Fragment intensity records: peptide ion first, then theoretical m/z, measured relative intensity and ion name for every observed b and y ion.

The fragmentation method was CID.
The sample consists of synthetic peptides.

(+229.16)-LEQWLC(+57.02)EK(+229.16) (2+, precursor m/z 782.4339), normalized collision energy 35
343.254=0.40 "b1"
376.276=1.00 "y1"
389.720=0.04 "y4^2"
472.297=0.97 "b2"
505.318=0.46 "y2"
600.355=0.91 "b3"
611.310=0.17 "y7^2"
665.349=0.92 "y3"
778.433=0.01 "y4"
786.435=0.34 "b4"
899.519=0.67 "b5"
964.512=0.92 "y5"
1059.549=0.27 "b6"
1092.571=0.65 "y6"
1188.592=0.54 "b7"
1221.614=0.63 "y7"

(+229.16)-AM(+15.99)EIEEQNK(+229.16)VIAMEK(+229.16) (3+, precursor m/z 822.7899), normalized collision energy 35
376.276=0.67 "y1"
636.359=0.33 "y3"
707.396=1.00 "y4"
759.958=1.00 "y9^2"
774.411=1.00 "b9^2"
880.487=0.33 "b11^2"
916.005=0.33 "b12^2"
919.548=0.33 "y6"
945.542=0.67 "y12^2"
1046.047=0.33 "b14^2"

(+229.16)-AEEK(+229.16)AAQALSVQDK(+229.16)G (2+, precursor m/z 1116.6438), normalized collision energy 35
430.250=0.10 "b2"
433.297=1.00 "y2"
548.324=0.16 "y3"
559.292=0.10 "b3"
587.835=0.43 "y9^2"
593.845=0.05 "b7^2"
629.364=0.11 "b8^2"
676.383=0.35 "y4"
685.906=0.07 "b9^2"
729.422=0.13 "b10^2"
775.451=0.21 "y5"
778.956=0.03 "b11^2"
837.501=0.46 "y12^2"
842.985=0.07 "b12^2"
862.483=0.68 "y6"
900.499=0.47 "b13^2"
902.022=0.42 "y13^2"
916.550=0.45 "b4"
966.544=0.22 "y14^2"
975.567=0.32 "y7"
987.588=0.50 "b5"
1046.604=0.44 "y8"
1058.625=0.39 "b6"
1079.128=0.83 "b14^2"
1174.663=0.23 "y9"
1186.683=0.62 "b7"
1245.700=0.35 "y10"
1257.720=0.51 "b8"
1316.737=0.35 "y11"
1370.804=0.58 "b9"
1457.836=0.22 "b10"
1556.905=0.16 "b11"
1673.995=0.13 "y12"
1684.963=0.18 "b12"
1799.990=0.94 "b13"
1803.038=0.05 "y13"
1932.080=0.04 "y14"

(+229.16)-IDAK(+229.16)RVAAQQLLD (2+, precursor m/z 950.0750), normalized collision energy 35
343.254=0.03 "b1"
458.281=0.18 "b2"
529.318=0.02 "b3"
571.377=0.02 "b6^2"
606.895=0.07 "b7^2"
616.330=0.03 "y5"
642.414=0.05 "b8^2"
685.919=0.04 "y10^2"
687.367=0.02 "y6"
706.443=0.17 "b9^2"
721.438=0.54 "y11^2"
758.404=0.02 "y7"
770.472=0.60 "b10^2"
778.952=0.07 "y12^2"
827.014=0.82 "b11^2"
857.473=0.04 "y8"
883.556=1.00 "b12^2"
886.576=0.18 "b4"
1013.574=0.04 "y9"
1042.677=0.02 "b5"
1141.746=0.04 "b6"
1212.783=0.05 "b7"
1283.820=0.04 "b8"
1370.832=0.02 "y10"
1411.879=0.03 "b9"
1441.869=0.10 "y11"
1539.937=0.01 "b10"
1556.896=0.08 "y12"
1653.021=0.01 "b11"

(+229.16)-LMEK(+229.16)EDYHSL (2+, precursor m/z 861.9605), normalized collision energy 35
317.645=0.01 "y5^2"
343.254=0.06 "b1"
356.193=0.04 "y3"
474.295=0.05 "b2"
519.256=0.09 "y4"
545.323=0.06 "b5^2"
560.795=0.12 "y7^2"
602.836=0.95 "b6^2"
603.337=0.50 "b3"
625.317=0.02 "y8^2"
634.283=0.05 "y5"
684.368=0.27 "b7^2"
752.897=1.00 "b8^2"
763.326=0.02 "y6"
796.413=0.80 "b9^2"
960.595=0.04 "b4"
1089.638=0.08 "b5"
1120.584=0.09 "y7"
1204.665=0.60 "b6"
1249.626=0.05 "y8"
1367.728=0.14 "b7"
1380.667=0.06 "y9"

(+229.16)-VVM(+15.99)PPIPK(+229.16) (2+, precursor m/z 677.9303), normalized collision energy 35
329.239=0.26 "b1"
376.276=0.09 "y1"
390.763=0.09 "y5^2"
428.307=0.37 "b2"
464.280=0.02 "y6^2"
473.328=1.00 "y2"
513.815=0.01 "y7^2"
575.342=0.59 "b3"
586.413=0.05 "y3"
683.465=0.08 "y4"
780.518=0.96 "y5"
882.532=0.29 "b6"
927.553=0.13 "y6"
979.585=0.01 "b7"
1026.622=0.14 "y7"

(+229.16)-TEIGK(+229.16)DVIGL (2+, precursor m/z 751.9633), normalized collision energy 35
331.218=0.03 "b1"
460.260=0.11 "b2"
494.316=0.04 "b5^2"
551.829=1.00 "b6^2"
573.345=0.05 "b3"
586.858=0.02 "y9^2"
601.363=0.45 "b7^2"
630.366=0.02 "b4"
657.905=0.62 "b8^2"
686.416=0.23 "b9^2"
873.561=0.02 "y6"
930.582=0.11 "y7"
1043.666=0.10 "y8"
1102.651=0.01 "b6"
1172.709=0.04 "y9"
1201.719=0.01 "b7"

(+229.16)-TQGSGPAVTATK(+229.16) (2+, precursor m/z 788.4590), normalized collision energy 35
331.218=0.08 "b1"
376.276=0.15 "y1"
459.276=0.07 "b2"
477.323=0.10 "y2"
487.298=0.02 "y8^2"
516.298=0.07 "b3"
530.814=0.02 "y9^2"
548.361=0.12 "y3"
559.324=0.03 "y10^2"
603.330=0.12 "b4"
649.408=0.27 "y4"
660.351=0.15 "b5"
748.477=0.22 "y5"
757.404=1.00 "b6"
819.514=0.02 "y6"
828.441=0.13 "b7"
916.567=0.16 "y7"
927.510=0.18 "b8"
973.588=0.16 "y8"
1028.557=0.08 "b9"
1060.620=0.08 "y9"
1099.594=0.08 "b10"
1117.641=0.14 "y10"
1200.642=0.07 "b11"
1245.700=0.06 "y11"

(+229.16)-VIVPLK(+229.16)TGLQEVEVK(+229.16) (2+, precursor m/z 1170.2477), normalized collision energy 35
329.239=0.04 "b1"
376.276=0.16 "y1"
442.323=0.31 "b2"
475.344=0.13 "y2"
541.391=0.45 "b3"
604.387=0.10 "y3"
605.420=0.02 "b7^2"
638.444=0.02 "b4"
690.473=0.01 "b9^2"
703.455=0.11 "y4"
751.528=0.05 "b5"
754.502=0.03 "b10^2"
794.987=0.05 "y10^2"
819.024=0.09 "b11^2"
832.498=0.09 "y5"
851.529=0.02 "y11^2"
868.558=0.06 "b12^2"
900.056=1.00 "y12^2"
933.079=0.26 "b13^2"
949.590=0.28 "y13^2"
960.556=0.07 "y6"
982.613=0.10 "b14^2"
1006.132=0.27 "y14^2"
1073.640=0.04 "y7"
1108.786=0.23 "b6"
1130.662=0.20 "y8"
1209.833=0.08 "b7"
1231.710=0.26 "y9"
1266.855=0.03 "b8"
1379.939=0.07 "b9"
1507.998=0.07 "b10"
1588.967=0.10 "y10"
1637.040=0.11 "b11"
1702.052=0.02 "y11"
1736.109=0.09 "b12"
1799.104=0.77 "y12"
1865.151=0.11 "b13"
1898.173=0.12 "y13"
1964.220=0.10 "b14"

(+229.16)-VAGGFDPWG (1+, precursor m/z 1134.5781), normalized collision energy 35
329.239=0.01 "b1"
400.276=0.02 "b2"
457.297=0.02 "b3"
514.319=0.02 "b4"
661.387=0.04 "b5"
776.414=1.00 "b6"
806.347=0.03 "y8"
873.467=0.01 "b7"
1059.546=0.16 "b8"

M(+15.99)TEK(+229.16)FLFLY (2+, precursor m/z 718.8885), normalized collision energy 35
295.165=0.06 "y2"
441.733=0.01 "b5^2"
442.234=0.06 "y3"
498.275=0.04 "b6^2"
555.318=0.04 "y4"
571.810=0.35 "b7^2"
628.352=1.00 "b8^2"
702.386=0.03 "y5"
735.391=0.04 "b4"
882.459=0.05 "b5"
995.543=0.21 "b6"
1059.644=0.02 "y6"
1142.612=0.13 "b7"

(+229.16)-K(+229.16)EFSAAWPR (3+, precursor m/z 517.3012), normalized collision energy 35
175.119=0.06 "y1"
229.629=0.08 "y3^2"
272.172=0.07 "y2"
294.218=0.09 "b1^2"
344.182=0.02 "y6^2"
358.739=0.40 "b2^2"
417.716=0.09 "y7^2"
432.273=0.15 "b3^2"
458.251=0.06 "y3"
475.789=0.20 "b4^2"
482.238=0.03 "y8^2"
529.288=0.05 "y4"
546.826=1.00 "b6^2"
587.428=0.03 "b1"
600.325=0.07 "y5"
639.866=0.53 "b7^2"
687.357=0.24 "y6"
688.392=0.29 "b8^2"
834.426=0.18 "y7"
963.468=0.05 "y8"
1092.645=0.06 "b6"